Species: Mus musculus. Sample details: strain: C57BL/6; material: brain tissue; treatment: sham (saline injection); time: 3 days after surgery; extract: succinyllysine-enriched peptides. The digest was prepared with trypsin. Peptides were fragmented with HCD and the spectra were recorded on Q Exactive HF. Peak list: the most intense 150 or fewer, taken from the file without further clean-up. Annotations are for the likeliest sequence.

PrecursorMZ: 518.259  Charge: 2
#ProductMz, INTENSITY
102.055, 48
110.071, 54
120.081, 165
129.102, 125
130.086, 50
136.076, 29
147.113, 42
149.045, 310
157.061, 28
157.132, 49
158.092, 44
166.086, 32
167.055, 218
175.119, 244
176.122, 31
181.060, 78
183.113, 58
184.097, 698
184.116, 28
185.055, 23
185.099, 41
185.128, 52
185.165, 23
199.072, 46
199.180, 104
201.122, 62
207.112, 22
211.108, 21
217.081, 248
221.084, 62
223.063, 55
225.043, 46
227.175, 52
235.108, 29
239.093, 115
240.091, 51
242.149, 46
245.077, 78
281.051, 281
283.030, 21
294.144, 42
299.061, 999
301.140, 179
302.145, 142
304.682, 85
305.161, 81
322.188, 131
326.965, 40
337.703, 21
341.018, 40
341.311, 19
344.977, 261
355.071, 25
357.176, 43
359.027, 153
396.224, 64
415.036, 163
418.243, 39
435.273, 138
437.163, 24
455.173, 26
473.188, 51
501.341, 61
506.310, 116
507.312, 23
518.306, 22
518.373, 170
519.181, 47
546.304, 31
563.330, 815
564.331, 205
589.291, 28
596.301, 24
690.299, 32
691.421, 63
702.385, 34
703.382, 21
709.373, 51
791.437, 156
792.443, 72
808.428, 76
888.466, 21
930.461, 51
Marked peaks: 175.119 (y1); 322.188 (y2); 435.273 (y3); 506.310 (y4); 563.330 (y5); 791.437 (y6); 396.224 (y6(2+)); 245.077 (b2); 473.188 (b3); 158.092 (y1-NH3); 305.161 (y2-NH3); 418.243 (y3-NH3); 546.304 (y5-NH3); 455.173 (b3-H2O); 217.081 (a2); 242.149 (int. GAL); 357.176 (int. K[Succinyl]GA); 102.055 (imm E); 120.081 (imm F); 176.122 (y1+i); 507.312 (y4+i); 564.331 (y5+i); 792.443 (y6+i)
Top candidate: DEK[Succinyl]GALFR (99%)
Backbone bonds with an ion: 6 of 7; Precursor neutral mass: 1034.503 Da